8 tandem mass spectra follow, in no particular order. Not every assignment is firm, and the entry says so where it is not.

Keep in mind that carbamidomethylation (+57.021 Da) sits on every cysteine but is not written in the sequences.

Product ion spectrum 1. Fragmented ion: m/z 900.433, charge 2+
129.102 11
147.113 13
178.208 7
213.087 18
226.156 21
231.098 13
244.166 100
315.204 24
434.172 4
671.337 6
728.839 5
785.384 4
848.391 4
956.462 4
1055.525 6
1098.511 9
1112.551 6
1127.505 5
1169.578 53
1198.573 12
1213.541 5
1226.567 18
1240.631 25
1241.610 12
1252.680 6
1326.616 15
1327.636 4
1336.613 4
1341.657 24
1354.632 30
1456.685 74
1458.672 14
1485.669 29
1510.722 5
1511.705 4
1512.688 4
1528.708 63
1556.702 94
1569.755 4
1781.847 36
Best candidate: not identified

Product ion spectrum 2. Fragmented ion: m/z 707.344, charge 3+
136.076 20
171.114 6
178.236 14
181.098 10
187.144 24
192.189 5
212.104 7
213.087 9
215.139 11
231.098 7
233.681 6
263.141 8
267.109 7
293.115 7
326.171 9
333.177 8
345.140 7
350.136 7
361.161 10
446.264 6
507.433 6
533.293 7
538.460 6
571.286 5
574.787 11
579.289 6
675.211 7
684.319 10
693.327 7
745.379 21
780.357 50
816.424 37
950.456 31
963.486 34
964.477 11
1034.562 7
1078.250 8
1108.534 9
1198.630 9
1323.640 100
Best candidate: ITELNVEPDGTGLSCSLADK picked at isotope +1 (80%); or ITELN[Deamidated]VEPDGTGLSCSLADK (5%)
Source protein: Peroxiredoxin-5 (LOC113497711, A0A7E5VYL1)
Position in protein: 167-186
Labelled peaks (best match):
780.357  y7
950.456  y9
187.144  a2
215.139  b2
1108.534  y11
326.171  b3-H2O
333.177  y3
693.327  y6
533.293  y5
446.264  y4

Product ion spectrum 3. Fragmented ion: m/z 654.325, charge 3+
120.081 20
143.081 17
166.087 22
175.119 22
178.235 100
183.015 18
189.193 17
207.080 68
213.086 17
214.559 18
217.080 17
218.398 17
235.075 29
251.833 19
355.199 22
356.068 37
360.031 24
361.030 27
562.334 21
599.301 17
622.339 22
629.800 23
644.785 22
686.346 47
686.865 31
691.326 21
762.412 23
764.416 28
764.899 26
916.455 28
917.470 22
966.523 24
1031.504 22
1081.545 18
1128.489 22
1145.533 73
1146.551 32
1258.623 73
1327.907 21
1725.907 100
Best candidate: M[Oxidation]SPTGVILNDSHAEVFAR picked at isotope +1 (90%)
PTMs: oxidation on M1
Order not shown by the fragments: M1-S2, P3-V6, S11-A17
Labelled peaks:
1725.907  y16
1258.623  y11
1145.533  y10
207.080  a2
686.346  y12++
235.075  b2
916.455  y8
629.800  y11++
1031.504  y9
355.199  int(PTGV)
175.119  y1
1128.489  y10-NH3
120.081  immonium F

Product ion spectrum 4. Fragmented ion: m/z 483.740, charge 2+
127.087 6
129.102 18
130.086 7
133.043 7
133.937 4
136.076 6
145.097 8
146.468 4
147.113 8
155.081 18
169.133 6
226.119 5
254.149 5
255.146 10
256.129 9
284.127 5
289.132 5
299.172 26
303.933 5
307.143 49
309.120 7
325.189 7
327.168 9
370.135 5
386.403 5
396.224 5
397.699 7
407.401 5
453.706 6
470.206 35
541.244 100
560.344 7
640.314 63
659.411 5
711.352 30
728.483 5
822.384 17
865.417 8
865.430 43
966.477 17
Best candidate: T[Dehydrated]ATAVAYCK (45%); or TAT[Dehydrated]AVAYCK (40%); or something else (15%)
Labelled peaks (best match):
541.244  y4
640.314  y5
307.143  y2
865.430  y8-H2O
470.206  y3
711.352  y6
299.172  a4
155.081  b2
129.102  y1-H2O
966.477  parent
327.168  b4
256.129  b3
147.113  y1
397.699  y7-H2O++
130.086  y1-NH3
133.043  immonium C(cam)
136.076  immonium Y
127.087  a2
289.132  y2-H2O

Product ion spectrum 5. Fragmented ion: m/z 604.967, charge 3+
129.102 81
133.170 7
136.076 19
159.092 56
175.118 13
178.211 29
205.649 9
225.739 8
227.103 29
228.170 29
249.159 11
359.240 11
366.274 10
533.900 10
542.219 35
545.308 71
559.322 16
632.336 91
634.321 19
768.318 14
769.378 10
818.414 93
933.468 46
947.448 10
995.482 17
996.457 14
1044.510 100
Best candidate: VKPSNNEPEWSGEALR (99%)
PTMs: none
Source protein: A-kinase anchor protein 1, mitochondrial (LOC113506974, A0A7E5WYR7)
Position in protein: 526-541
Order not shown by the fragments: V1-K2, P3-E7, G12-E13, A14-L15
Labelled peaks:
1044.510  y9
818.414  y7
632.336  y6
545.308  y5
159.092  immonium W
542.219  int(PSNNE)
227.103  int(EP)
228.170  b2
995.482  b9
175.118  y1
359.240  y3
947.448  y8
769.378  b7

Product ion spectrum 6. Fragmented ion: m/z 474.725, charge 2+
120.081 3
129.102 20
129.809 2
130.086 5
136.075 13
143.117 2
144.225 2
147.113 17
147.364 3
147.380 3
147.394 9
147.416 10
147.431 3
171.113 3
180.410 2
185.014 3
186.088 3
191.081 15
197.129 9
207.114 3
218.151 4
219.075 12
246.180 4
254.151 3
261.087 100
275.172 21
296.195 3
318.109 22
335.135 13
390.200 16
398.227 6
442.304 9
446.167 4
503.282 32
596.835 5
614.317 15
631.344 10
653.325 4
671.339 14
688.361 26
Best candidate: YN[Ammonia-loss]GQLDGAK (70%); or something else (30%)
Labelled peaks:
261.087  b2
503.282  y5
688.361  y7
318.109  b3
275.172  y3
129.102  y1-H2O
147.113  y1
390.200  y4
614.317  y6-NH3
671.339  y7-NH3
136.075  immonium Y
631.344  y6
130.086  y1-NH3
218.151  y2
446.167  b4
186.088  int(GQ)

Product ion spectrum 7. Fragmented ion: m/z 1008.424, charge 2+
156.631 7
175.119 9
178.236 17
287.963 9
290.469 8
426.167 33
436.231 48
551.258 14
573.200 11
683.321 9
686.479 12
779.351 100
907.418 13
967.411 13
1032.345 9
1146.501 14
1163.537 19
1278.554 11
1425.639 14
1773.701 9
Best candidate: QEQGM[Oxidation]FDQQQPMDGGFR picked at isotope +1 (99%)
PTMs: oxidation on M5
Source protein: Hrp65 protein-like (LOC113497793, A0A7E5VYF5)
Position in protein: 604-620
Order not shown by the fragments: Q1-F6, P11-M12, G14-F16
Labelled peaks:
779.351  y7
436.231  y4
426.167  b4-NH3
1163.537  y10
551.258  y5
1146.501  y10-NH3
907.418  y8
1278.554  y11
573.200  b5-NH3
175.119  y1

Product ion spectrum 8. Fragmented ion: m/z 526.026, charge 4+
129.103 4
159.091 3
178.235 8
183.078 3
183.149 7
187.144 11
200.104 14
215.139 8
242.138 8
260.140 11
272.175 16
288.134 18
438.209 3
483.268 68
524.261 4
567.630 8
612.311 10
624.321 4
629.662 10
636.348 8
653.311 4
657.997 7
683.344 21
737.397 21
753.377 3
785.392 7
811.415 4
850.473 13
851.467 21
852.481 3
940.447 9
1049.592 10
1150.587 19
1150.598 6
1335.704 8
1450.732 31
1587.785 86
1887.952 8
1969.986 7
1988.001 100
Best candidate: ITWIHN[Deamidated]GKPIEQAEPNPR (95%)
PTMs: deamidation on N6
Order not shown by the fragments: G7-K8, P9-I10, P15-N16, P17-R18
Labelled peaks:
1988.001  y17
1587.785  y14
483.268  y4
1450.732  y13
683.344  y6
1150.587  y10
288.134  int(TW)
272.175  y2
200.104  int(QA)
187.144  a2
260.140  int(TW-CO)
612.311  y5
629.662  y16+++
940.447  y8
1335.704  y12
567.630  y15+++
242.138  y4++
215.139  b2
785.392  y14-H2O++
1969.986  y17-H2O
811.415  y7
438.209  int(HN[Deamidated]GK)
159.091  immonium W

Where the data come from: Organisms in this study: Spodoptera frugiperda and Trichoplusia ni. Proteolytic enzyme: trypsin. Charge deconvolution was applied to those fragments whose charge was readable.